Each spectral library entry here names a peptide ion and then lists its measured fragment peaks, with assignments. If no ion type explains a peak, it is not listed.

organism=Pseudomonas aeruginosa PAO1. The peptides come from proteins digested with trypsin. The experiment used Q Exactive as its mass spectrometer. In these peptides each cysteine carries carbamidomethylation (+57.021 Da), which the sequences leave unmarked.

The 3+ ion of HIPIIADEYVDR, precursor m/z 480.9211
157.133:76[int(IA-CO)] 158.092:65[y1-NH3] 175.118:623[y1]
183.148:110[int(IP-CO)] 185.129:66[int(IA)] 187.071:79[int(AD)]
211.143:107[int(IP)] 217.082:61[int(DE-CO)] 223.154:515[a2]
245.076:108[int(DE)] 251.149:999[b2] 273.119:52[y2-NH3]
290.145:109[y2] 389.211:386[y3] 433.291:61[a4]
461.286:545[b4] 552.275:534[y4] 574.370:100[b5]
681.317:242[y5] 796.346:278[y6] 867.383:304[y7]
ID confidence: secure

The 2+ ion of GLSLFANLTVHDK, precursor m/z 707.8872
171.112:765[b2] 173.129:249[int(LS-CO)] 201.123:479[int(LS)]
215.139:154[int(LT)] 240.134:516[b3-H2O] 253.093:270[int(HD)]
258.144:771[b3] 262.141:192[y2] 353.218:136[b4-H2O]
399.199:807[y3] 498.268:495[y4] 599.318:168[y5]
826.438:551[y7] 897.471:999[y8] 1044.555:840[y9]
ID confidence: secure

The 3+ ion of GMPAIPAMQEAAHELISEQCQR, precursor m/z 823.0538
161.074:61[a2] 175.119:88[y1] 282.180:191[int(PAI)]
286.120:66[b3] 357.157:76[b4] 428.195:54[int(PAMQ)]
470.243:68[b5] 591.267:60[y4] 807.338:222[y6]
915.408:104[y15++] 920.425:169[y7] 999.454:736[y17++]
999.957:999[y17++ iso1] 1162.560:247[y9] 1299.604:193[y10]
1370.648:187[y11] 1441.694:93[y12]
ID confidence: secure